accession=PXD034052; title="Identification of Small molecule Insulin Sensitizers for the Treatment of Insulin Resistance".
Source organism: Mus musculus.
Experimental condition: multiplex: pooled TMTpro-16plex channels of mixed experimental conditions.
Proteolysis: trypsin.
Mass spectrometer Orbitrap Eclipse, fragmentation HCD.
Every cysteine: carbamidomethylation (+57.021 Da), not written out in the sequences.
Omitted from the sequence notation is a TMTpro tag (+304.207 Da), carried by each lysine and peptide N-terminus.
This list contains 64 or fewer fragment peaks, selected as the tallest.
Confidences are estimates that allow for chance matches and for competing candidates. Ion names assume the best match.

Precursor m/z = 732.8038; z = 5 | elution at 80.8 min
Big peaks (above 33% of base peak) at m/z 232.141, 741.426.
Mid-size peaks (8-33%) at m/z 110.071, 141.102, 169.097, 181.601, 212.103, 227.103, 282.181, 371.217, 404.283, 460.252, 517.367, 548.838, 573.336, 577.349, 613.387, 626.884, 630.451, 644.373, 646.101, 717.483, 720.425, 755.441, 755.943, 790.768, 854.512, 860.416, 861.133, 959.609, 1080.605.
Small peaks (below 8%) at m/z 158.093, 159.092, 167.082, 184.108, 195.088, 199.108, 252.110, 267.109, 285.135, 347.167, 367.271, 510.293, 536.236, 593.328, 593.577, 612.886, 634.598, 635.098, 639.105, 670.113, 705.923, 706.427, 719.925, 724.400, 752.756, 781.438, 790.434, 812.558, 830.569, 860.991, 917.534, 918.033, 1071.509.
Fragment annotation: 232.141 -> y2 | 347.167 -> y3 | 460.252 -> y4 | 573.336 -> y5 | 644.373 -> y6 | 741.426 -> y7 | 371.217 -> y7++ | 854.512 -> y8 | 1080.605 -> y10 | 404.283 -> b1 | 517.367 -> b2 | 630.451 -> b3 | 717.483 -> b4 | 830.569 -> b5 | 959.609 -> b6 | 548.838 -> b7++ | 577.349 -> b8++ | 626.884 -> b9++ | 719.925 -> b10++ | 755.441 -> b11++ | 860.991 -> b13++ | 917.534 -> b14++ | 790.434 -> b18+++ | 158.093 -> y1-NH3 | 724.400 -> y7-NH3 | 812.558 -> b5-H2O | 141.102 -> internal AP-CO | 169.097 -> internal AP | 184.108 -> internal PN-CO | 195.088 -> internal HG | 199.108 -> internal PE-CO | 212.103 -> internal PN | 227.103 -> internal PE | 252.110 -> internal HN | 267.109 -> internal EH | 282.181 -> internal IPA | 285.135 -> internal HF | 510.293 -> internal PALLD | 536.236 -> internal HFHN | 110.071 -> imm. H | 159.092 -> imm. W | 755.943 -> b11++ isotope | 790.768 -> b18+++ isotope | 918.033 -> b14++ isotope
Leading candidate: VLLSLEHGVWAPNLHFHNPNPEIPALLDGR
Est. probability: 99%
Theoretical neutral mass: 3658.9697 Da | Bonds covered: 22 of 29 | Protein match: Fatty acid synthase (Fasn, P19096) | Organism: Mus musculus | Measured neutral mass: 3658.983 Da | Stretches of unproven order: P12-N13, H15-N18, P19-N20, P21-E22, G29-R30